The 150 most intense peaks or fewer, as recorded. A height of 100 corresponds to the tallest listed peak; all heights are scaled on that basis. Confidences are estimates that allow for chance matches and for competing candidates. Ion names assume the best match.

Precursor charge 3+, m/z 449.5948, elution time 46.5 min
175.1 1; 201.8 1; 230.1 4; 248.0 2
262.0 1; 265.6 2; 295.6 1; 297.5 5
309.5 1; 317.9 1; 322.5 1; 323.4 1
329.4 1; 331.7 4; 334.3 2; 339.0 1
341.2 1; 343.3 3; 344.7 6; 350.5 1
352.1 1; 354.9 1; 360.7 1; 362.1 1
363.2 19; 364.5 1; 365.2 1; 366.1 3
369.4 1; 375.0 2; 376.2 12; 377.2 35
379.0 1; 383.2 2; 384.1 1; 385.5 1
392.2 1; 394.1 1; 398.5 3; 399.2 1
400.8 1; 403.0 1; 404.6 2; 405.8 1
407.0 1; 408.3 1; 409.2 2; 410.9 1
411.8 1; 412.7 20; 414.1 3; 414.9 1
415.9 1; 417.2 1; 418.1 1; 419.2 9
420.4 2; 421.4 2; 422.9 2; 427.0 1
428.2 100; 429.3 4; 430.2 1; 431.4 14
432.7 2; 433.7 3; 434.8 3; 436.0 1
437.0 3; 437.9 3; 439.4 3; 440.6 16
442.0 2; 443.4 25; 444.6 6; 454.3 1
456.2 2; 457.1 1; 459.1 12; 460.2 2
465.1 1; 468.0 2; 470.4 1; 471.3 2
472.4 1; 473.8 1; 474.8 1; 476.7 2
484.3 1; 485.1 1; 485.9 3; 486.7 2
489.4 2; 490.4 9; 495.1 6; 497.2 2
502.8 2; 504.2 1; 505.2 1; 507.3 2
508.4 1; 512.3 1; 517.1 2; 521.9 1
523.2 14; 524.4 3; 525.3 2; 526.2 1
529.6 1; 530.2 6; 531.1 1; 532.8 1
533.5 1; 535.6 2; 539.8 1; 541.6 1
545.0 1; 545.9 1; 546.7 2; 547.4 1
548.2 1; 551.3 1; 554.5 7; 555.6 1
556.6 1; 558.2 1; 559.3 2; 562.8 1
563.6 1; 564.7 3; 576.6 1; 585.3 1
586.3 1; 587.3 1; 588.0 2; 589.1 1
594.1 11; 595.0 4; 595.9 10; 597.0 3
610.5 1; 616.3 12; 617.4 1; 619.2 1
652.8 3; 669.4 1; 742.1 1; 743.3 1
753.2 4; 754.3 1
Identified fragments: 376.2 -> y1; 523.2 -> y2; 594.1 -> y3; 343.3 -> b1; 616.3 -> b3; 753.2 -> b4; 377.2 -> b4++; 412.7 -> b5++; 428.2 -> a2; 595.0 -> y3 iso1; 617.4 -> b3 iso1; 754.3 -> b4 iso1
Plausible peptides:
  (+229.16)-LLC(+57.02)HAM(+15.99)K(+229.16), 95%
Modifications: a TMT 6/10/11-plex tag on the N-terminus, carbamidomethylation on C3, oxidation on M6 and a TMT 6/10/11-plex tag on K7; Explained intensity: 39%; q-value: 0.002; Observed mass: 1345.763 Da; Residues whose order the peaks leave open: L2-C3

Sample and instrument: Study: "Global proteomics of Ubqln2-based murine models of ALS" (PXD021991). The study covers Homo sapiens and Mus musculus. Sample details: material: hippocampus; tmt channels: Ubqln2 knockout and wild type littermates mixed; method: TMT10-plex SPS-MS3, Orbitrap Fusion; fraction: 6. Protease for the digest: trypsin. The technique used to fragment the peptides was CID. Fragment masses are of low resolution, good to about 0.5 m/z.